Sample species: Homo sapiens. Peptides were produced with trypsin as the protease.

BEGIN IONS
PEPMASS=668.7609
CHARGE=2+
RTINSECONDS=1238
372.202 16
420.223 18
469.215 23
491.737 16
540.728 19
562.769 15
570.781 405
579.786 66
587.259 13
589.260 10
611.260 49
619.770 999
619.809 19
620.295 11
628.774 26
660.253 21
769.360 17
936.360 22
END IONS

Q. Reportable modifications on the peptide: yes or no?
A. Yes, the peptide bears phosphorylation on S5 and phosphorylation on S7.

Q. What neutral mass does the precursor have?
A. 1335.507 Da, from (m/z − 1.00728) × 2.

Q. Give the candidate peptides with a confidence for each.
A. WDERS[+79.9663]LS[+79.9663]QR
Estimated probability: 99%
Competing matches: n/a

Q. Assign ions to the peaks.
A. 619.770 [prec-H3PO4 2+], 469.215 [y7-H3PO4 2+], 936.360 [b7-H3PO4], 660.253 [prec-NH3 2+], 769.360 [b6-H3PO4], 372.202 [y3-H3PO4], 587.259 [b4]

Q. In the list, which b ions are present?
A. b4.

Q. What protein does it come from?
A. NK-tumor recognition protein (NKTR, P30414), residues 397 to 405.

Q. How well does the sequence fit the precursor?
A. The deviation from the calculated m/z of 668.7578 is +4.7 ppm.

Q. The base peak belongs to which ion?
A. The identity of the m/z 619.770 peak is prec-H3PO4 2+: the whole peptide after loss of phosphoric acid.